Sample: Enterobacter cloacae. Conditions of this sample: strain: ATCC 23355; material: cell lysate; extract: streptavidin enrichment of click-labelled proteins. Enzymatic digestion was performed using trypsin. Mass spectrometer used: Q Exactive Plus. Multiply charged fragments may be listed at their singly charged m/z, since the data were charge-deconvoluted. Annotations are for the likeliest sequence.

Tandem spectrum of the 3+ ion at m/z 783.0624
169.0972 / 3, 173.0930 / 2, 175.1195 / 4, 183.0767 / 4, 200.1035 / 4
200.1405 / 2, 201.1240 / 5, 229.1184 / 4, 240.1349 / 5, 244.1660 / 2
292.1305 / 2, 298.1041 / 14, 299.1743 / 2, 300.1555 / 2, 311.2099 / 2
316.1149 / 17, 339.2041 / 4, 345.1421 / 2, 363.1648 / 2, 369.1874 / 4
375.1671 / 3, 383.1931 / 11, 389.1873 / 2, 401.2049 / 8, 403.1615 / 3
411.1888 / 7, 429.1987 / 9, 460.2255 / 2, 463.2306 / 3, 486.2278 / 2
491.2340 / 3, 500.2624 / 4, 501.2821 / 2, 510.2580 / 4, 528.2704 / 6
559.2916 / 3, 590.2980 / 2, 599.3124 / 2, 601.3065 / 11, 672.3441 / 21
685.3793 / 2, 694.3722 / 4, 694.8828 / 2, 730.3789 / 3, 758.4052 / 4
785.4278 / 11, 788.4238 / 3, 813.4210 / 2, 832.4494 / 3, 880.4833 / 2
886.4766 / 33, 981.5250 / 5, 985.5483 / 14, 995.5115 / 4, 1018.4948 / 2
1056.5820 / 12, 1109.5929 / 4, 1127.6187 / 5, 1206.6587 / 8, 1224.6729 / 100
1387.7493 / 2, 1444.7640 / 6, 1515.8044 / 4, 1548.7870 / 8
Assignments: 173.0930 (a2), 175.1195 (y1), 183.0767 (b2-H2O), 298.1041 (b3-H2O), 316.1149 (b3), 389.1873 (y7++), 401.2049 (a4), 411.1888 (b4-H2O), 429.1987 (b4), 491.2340 (y4), 510.2580 (b5-H2O), 528.2704 (b5), 599.3124 (b6), 1018.4948 (b10)
Proposed peptides:
1. EADIVAQAGYPAAVTIATNM(+57.02)AGR: 0.40
Precursor neutral mass: 2346.165 Da